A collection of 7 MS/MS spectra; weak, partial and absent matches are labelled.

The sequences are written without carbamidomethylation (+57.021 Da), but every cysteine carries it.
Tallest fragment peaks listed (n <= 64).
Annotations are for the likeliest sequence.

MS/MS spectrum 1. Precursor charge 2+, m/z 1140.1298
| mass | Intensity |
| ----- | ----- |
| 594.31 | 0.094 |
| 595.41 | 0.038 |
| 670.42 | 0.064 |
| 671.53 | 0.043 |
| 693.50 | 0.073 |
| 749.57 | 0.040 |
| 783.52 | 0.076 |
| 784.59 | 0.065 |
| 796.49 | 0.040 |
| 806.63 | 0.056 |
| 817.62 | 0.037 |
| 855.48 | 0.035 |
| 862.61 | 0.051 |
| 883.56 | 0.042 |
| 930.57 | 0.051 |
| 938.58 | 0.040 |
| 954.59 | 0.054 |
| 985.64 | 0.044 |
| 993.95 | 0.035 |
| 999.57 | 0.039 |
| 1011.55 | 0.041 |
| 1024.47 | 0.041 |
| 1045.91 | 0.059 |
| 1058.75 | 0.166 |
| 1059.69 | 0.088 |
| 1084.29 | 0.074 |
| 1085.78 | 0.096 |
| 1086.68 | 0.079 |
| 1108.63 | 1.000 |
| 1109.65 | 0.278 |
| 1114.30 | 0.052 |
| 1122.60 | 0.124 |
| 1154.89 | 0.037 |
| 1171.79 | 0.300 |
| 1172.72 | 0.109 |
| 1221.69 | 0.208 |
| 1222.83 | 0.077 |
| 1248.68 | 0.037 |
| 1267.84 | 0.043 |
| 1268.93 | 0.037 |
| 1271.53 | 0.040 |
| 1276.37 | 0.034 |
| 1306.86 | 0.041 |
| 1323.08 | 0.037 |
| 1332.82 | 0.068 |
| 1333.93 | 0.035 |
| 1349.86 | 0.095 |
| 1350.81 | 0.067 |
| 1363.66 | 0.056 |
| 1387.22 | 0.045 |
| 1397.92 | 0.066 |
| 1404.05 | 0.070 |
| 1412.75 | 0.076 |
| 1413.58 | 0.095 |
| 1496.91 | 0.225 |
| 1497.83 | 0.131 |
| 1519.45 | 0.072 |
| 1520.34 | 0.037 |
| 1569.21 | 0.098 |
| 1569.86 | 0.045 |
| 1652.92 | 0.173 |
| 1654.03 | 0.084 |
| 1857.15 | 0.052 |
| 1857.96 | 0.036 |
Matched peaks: 883.56 y8; 1011.55 y9; 1108.63 y10; 1221.69 y11; 1349.86 y12; 1496.91 y13; 1652.92 y15; 1857.15 y17; 985.64 y18++; 783.52 b8; 930.57 b9; 1058.75 b10; 1171.79 b11; 1654.03 b15; 1332.82 y12-NH3; 1154.89 b11-NH3; 1059.69 b10 M+1; 1109.65 y10 M+1; 1172.72 b11 M+1; 1222.83 y11 M+1; 1333.93 y12-NH3 M+1; 1350.81 y12 M+1; 1497.83 y13 M+1; 1857.96 y17 M+1
Best candidate: IPVLGFGVFQIPQEQTAEAVK[Label:13C(6)15N(2)] (high)
Modifications: a heavy SILAC label on K21
Elemental formula: C100[13C]6H167N23[15N]2O30
Protein match: Aldo/keto reductase family protein (NWMN_2104, A0A0H3KEC0)
Taxon: Staphylococcus aureus

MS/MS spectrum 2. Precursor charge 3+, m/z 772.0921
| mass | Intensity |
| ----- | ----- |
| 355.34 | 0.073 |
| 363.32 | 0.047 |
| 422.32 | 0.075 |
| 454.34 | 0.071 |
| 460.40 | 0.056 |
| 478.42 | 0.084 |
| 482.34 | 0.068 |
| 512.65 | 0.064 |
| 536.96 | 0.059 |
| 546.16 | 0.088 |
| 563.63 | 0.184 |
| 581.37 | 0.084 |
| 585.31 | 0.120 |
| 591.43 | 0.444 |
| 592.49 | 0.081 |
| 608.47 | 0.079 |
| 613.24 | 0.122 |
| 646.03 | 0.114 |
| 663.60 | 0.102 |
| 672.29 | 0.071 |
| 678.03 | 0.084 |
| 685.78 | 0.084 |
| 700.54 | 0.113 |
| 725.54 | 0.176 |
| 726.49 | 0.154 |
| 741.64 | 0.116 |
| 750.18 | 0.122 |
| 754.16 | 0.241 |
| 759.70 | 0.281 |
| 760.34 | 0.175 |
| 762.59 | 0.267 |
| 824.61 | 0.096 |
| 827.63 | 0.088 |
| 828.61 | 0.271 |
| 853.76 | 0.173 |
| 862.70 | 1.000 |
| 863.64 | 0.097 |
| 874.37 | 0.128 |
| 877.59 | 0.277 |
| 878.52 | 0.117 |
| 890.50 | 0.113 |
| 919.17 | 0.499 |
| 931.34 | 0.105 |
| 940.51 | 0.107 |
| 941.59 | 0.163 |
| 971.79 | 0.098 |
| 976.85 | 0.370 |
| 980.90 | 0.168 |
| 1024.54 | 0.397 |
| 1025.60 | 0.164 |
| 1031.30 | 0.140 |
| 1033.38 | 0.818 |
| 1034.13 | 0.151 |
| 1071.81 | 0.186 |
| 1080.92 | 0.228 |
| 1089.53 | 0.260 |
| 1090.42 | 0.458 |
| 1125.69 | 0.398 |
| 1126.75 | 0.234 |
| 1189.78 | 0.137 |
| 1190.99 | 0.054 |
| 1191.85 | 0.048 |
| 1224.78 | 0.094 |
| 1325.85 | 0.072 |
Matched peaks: 355.34 y3; 454.34 y4; 762.59 y7; 877.59 y8; 1024.54 y9; 1125.69 y10; 563.63 y10++; 1224.78 y11; 1325.85 y12; 663.60 y12++; 919.17 y17++; 976.85 y18++; 1033.38 y19++; 1089.53 y20++; 363.32 b3; 478.42 b4; 890.50 b8; 546.16 b10++; 1189.78 b11; 646.03 b12++; 931.34 b17++; 980.90 b18++; 1031.30 b19++; 460.40 b4-H2O; 1071.81 b20-H2O++; 591.43 y5 or b5; 613.24 y11++ or y17+++; 862.70 y16++ or b16++; 971.79 b18-H2O++ or b9-H2O; 1080.92 b20++ or y20-H2O++; 878.52 y8 M+1; 1025.60 y9 M+1; 1126.75 y10 M+1
Best candidate: K[Label:13C(6)15N(2)]IIDIPSDVTVTFDGNHVTVK[Label:13C(6)15N(2)] (high)
Modifications: a heavy SILAC label on K1 and a heavy SILAC label on K21
Elemental formula: C91[13C]12H168N22[15N]4O33
Protein match: Large ribosomal subunit protein uL6 (rplF, A6QJ77)
Taxon: Staphylococcus aureus

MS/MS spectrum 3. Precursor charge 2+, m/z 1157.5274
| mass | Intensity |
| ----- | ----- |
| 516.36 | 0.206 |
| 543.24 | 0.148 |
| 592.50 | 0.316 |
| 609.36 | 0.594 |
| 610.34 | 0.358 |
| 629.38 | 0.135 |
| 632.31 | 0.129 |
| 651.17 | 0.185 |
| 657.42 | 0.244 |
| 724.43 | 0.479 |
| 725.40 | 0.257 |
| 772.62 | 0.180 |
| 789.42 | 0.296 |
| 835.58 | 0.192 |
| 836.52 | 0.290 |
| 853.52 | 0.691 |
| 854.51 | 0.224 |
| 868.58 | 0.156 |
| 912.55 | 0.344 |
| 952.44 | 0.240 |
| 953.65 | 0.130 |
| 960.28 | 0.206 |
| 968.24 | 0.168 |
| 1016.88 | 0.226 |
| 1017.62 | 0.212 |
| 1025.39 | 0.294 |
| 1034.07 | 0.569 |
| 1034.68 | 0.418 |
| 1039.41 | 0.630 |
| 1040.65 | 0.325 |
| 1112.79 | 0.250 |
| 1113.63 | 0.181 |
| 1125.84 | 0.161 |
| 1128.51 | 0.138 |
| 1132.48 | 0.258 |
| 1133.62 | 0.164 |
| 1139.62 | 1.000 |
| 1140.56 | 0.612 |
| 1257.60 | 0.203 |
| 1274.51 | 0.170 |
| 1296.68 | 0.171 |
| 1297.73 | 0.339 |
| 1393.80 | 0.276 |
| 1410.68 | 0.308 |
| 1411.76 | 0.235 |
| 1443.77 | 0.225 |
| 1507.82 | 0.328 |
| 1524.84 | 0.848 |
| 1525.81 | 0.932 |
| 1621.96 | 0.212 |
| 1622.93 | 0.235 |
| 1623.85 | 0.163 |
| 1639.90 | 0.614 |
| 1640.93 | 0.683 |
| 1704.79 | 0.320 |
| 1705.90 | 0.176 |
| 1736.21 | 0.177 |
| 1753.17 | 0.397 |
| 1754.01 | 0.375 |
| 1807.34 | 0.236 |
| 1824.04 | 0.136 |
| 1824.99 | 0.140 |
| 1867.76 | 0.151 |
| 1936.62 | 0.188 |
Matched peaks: 1297.73 y11; 1525.81 y13; 1640.93 y14; 1034.68 y18++; 789.42 b7; 1017.62 b9; 1274.51 b11; 1704.79 b15; 1867.76 b16; 592.50 y5-H2O; 836.52 y7-H2O; 1393.80 y12-H2O; 543.24 b5-H2O; 657.42 b6-NH3; 772.62 b7-NH3; 1128.51 b10-H2O; 1257.60 b11-NH3; 1443.77 b13-NH3; 1705.90 b15 M+1
Best candidate: FVNEALDNNEQSVEDYKN[Deamidated]GK (medium); alternatively FVNEALDNNEQSVEDYKNGK with an M+1 precursor (very low); alternatively FVNEALDNNEQ[Deamidated]SVEDYKNGK (very low)

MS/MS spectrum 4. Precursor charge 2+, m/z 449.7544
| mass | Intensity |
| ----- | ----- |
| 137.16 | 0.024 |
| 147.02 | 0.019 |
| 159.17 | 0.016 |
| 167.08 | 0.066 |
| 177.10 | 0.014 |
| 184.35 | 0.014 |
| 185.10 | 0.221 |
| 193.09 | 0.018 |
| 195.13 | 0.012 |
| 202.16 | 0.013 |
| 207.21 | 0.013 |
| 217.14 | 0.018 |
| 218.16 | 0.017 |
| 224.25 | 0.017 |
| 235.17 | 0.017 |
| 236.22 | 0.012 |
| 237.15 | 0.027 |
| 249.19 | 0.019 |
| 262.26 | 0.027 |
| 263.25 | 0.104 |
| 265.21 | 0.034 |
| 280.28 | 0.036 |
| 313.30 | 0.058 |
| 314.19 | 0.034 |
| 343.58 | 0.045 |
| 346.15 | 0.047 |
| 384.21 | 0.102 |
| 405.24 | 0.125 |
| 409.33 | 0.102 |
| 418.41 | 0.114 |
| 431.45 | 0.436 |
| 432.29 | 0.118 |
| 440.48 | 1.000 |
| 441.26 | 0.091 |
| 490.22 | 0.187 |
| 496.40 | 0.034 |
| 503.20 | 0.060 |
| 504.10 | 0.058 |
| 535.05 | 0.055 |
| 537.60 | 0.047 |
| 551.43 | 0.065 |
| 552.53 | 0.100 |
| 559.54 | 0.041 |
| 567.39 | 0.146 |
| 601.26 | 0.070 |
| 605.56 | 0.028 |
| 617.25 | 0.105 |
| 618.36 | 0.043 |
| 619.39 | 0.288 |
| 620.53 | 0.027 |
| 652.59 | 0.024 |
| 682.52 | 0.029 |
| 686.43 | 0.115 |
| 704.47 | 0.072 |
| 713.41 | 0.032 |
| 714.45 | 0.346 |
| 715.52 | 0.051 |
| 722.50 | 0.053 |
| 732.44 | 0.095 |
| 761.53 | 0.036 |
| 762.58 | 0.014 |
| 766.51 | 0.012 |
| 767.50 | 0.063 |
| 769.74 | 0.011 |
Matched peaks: 185.10 y1; 490.22 y4; 619.39 y5; 280.28 b2; 409.33 b3; 496.40 b4; 567.39 b5; 714.45 b6; 767.50 y6-H2O; 262.26 b2-H2O; 263.25 b2-NH3; 686.43 a6; 440.48 p-H2O++; 620.53 y5 M+1; 715.52 b6 M+1
Best candidate: LR[Label:13C(6)15N(4)]ESAFR[Label:13C(6)15N(4)] (high)
Modifications: a heavy SILAC label on R2 and a heavy SILAC label on R7
Elemental formula: C26[13C]12H63N5[15N]8O11
Protein match: Oligopeptidase F (NWMN_0870, A0A0H3KBV6)
Taxon: Staphylococcus aureus

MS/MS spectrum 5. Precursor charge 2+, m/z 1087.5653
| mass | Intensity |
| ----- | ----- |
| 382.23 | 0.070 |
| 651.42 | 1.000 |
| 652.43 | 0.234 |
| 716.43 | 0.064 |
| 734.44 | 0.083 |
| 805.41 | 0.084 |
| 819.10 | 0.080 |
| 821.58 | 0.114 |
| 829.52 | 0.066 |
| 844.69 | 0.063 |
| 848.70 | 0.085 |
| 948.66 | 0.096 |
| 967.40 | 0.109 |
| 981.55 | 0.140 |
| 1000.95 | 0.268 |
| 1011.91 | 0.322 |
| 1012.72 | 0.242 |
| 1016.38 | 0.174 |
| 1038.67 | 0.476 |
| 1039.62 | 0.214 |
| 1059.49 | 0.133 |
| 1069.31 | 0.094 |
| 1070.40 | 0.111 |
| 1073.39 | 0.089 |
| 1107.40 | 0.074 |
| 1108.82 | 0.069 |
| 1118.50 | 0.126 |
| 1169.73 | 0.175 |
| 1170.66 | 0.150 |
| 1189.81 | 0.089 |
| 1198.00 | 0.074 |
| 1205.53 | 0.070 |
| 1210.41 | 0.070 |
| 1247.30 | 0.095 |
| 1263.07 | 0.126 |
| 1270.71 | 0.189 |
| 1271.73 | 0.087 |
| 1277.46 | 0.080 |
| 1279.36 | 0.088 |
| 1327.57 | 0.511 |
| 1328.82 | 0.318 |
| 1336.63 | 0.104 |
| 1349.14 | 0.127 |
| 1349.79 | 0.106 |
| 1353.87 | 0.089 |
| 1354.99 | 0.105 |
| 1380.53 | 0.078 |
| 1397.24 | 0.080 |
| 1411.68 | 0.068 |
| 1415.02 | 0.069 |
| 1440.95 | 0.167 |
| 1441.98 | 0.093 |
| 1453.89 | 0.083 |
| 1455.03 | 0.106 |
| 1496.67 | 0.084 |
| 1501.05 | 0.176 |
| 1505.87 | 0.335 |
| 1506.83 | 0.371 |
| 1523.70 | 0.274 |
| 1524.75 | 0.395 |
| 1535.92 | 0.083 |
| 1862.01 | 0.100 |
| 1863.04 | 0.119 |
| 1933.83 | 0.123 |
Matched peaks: 651.42 y7; 821.58 y9; 981.55 y10; 1038.67 y11; 1169.73 y12; 1270.71 y13; 1327.57 y14; 1440.95 y15; 734.44 b6; 1353.87 b12; 1523.70 b14; 1862.01 b18; 848.70 y17-H2O++; 948.66 y19-H2O++; 716.43 b6-H2O; 829.52 b7-H2O; 1118.50 b10-H2O; 1505.87 b14-H2O; 1108.82 a10; 652.43 y7 M+1; 1039.62 y11 M+1; 1170.66 y12 M+1; 1271.73 y13 M+1; 1441.98 y15 M+1; 1863.04 b18 M+1
Best candidate: FIISSWLGTMGCGLPGAIASK[Label:13C(6)15N(2)] (fairly high)
Modifications: a heavy SILAC label on K21
Elemental formula: C92[13C]6H156N22[15N]2O27S2
Protein match: Pyruvate oxidase (poxB, A0A0H3KIX5)
Taxon: Staphylococcus aureus

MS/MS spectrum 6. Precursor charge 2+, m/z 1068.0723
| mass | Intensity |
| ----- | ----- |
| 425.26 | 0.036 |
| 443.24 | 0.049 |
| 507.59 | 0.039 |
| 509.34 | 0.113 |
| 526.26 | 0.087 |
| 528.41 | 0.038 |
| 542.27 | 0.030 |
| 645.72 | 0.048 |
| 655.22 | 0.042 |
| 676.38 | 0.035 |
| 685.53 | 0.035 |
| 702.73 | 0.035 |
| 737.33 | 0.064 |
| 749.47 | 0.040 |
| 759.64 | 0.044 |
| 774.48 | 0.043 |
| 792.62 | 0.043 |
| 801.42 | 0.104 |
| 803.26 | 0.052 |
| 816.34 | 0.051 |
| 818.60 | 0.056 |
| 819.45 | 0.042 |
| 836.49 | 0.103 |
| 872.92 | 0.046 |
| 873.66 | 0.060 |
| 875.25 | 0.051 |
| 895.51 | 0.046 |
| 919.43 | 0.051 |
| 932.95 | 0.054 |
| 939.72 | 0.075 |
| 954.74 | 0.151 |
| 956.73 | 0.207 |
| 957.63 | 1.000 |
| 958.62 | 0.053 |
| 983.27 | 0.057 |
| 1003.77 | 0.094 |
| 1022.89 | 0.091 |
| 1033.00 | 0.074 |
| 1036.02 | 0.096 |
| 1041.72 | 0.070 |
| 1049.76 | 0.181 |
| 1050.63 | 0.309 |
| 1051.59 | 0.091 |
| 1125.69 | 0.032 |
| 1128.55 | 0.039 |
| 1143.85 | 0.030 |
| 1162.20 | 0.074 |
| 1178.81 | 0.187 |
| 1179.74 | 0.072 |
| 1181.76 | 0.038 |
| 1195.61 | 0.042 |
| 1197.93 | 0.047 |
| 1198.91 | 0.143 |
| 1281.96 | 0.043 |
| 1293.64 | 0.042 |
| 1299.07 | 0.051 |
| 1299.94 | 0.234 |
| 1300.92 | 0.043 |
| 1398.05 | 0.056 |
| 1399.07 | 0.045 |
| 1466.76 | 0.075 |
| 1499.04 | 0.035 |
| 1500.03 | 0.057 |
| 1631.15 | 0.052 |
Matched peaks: 509.34 y4; 645.72 y5; 759.64 y6; 957.63 y8; 1198.91 y10; 1299.94 y11; 1500.03 y13; 1631.15 y14; 954.74 y16++; 737.33 b6; 836.49 b7; 1178.81 b10; 939.72 y8-H2O; 1181.76 y10-NH3; 1281.96 y11-H2O; 818.60 b7-H2O; 919.43 b8-H2O; 958.62 y8 M+1; 1179.74 b10 M+1; 1300.92 y11 M+1
Best candidate: NIYNMTVTQIPTNK[Label:13C(6)15N(2)]PVQR[Label:13C(6)15N(4)] (high)
Modifications: a heavy SILAC label on K14 and a heavy SILAC label on R18
Elemental formula: C80[13C]12H153N21[15N]6O28S
Protein match: Protein translocase subunit SecA 1 (secA1, A6QF62)
Taxon: Staphylococcus aureus

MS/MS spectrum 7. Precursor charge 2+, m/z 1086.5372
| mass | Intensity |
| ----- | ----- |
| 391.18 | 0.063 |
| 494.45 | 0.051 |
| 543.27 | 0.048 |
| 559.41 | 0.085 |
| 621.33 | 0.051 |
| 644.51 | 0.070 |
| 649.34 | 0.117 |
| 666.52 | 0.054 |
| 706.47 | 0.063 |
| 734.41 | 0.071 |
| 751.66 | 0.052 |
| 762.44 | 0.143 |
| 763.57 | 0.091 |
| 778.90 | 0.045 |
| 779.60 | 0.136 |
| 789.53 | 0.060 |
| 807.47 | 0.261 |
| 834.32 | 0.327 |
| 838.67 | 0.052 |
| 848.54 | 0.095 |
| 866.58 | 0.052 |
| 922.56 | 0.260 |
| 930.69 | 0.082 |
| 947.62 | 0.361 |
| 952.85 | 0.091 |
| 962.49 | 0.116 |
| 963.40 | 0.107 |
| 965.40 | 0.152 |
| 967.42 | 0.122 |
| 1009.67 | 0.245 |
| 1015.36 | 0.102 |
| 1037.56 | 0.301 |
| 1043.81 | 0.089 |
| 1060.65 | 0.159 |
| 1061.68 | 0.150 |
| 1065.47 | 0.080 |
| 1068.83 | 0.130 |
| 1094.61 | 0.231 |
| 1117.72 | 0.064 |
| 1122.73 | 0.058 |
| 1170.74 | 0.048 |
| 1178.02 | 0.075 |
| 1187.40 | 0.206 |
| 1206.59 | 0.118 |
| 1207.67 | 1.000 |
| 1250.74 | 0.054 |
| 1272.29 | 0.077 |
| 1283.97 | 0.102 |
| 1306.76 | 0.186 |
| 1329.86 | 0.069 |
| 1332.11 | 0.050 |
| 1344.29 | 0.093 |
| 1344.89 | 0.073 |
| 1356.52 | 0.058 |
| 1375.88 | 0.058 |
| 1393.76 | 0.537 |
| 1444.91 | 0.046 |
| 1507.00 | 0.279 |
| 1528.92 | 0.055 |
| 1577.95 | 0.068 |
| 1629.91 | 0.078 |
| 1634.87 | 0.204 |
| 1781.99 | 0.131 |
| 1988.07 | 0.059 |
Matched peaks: 543.27 y4; 644.51 y5; 807.47 y6; 922.56 y7; 1037.56 y8; 1094.61 y9; 1207.67 y10; 1306.76 y11; 1393.76 y12; 1507.00 y13; 1577.95 y14; 1634.87 y15; 1781.99 y16; 391.18 b3; 666.52 b6; 779.60 b7; 866.58 b8; 1250.74 b12; 1528.92 b14; 1629.91 b15; 1988.07 b18; 1375.88 y12-H2O; 649.34 b6-NH3; 762.44 b7-NH3; 848.54 b8-H2O; 947.62 b9-H2O; 1060.65 b10-H2O; 1117.72 b11-H2O; 751.66 a7; 838.67 a8; 763.57 b7-NH3 M+1
Best candidate: NYIFGALSVLGDDYTNMLR[Label:13C(6)15N(4)] (high)
Modifications: a heavy SILAC label on R19
Elemental formula: C91[13C]6H148N20[15N]4O30S
Protein match: Oligopeptidase F (pepF, A0A0H3KGB8)
Taxon: Staphylococcus aureus

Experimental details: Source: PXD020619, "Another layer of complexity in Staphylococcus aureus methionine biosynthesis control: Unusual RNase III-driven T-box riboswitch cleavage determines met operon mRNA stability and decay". Origin (species): Staphylococcus aureus subsp. aureus str. Newman. The peptides result from digestion with trypsin. The fragment scans are low resolution (about ±0.5 m/z).